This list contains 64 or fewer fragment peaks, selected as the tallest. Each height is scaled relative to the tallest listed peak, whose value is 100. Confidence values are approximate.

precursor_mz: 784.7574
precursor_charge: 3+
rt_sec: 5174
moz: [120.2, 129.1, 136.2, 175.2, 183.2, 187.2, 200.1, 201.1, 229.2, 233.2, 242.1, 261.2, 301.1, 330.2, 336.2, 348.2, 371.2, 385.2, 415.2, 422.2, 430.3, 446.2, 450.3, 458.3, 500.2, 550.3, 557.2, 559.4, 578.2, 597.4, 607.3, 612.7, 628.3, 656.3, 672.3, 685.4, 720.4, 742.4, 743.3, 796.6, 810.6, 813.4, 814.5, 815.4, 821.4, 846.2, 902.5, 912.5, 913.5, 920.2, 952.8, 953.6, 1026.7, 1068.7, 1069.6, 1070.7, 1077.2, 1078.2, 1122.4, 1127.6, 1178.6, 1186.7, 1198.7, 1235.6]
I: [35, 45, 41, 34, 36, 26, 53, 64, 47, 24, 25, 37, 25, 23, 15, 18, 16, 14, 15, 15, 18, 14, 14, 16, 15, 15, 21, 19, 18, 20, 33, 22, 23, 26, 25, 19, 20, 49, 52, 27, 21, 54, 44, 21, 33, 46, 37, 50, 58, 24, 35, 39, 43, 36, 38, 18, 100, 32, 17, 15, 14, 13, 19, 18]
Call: unidentified
Precursor neutral mass: 2351.250 Da

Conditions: Digestion was done with trypsin. MS2 spectra: HCD, acquired on Orbitrap Fusion. Fragment masses are of low resolution, good to about 0.5 m/z.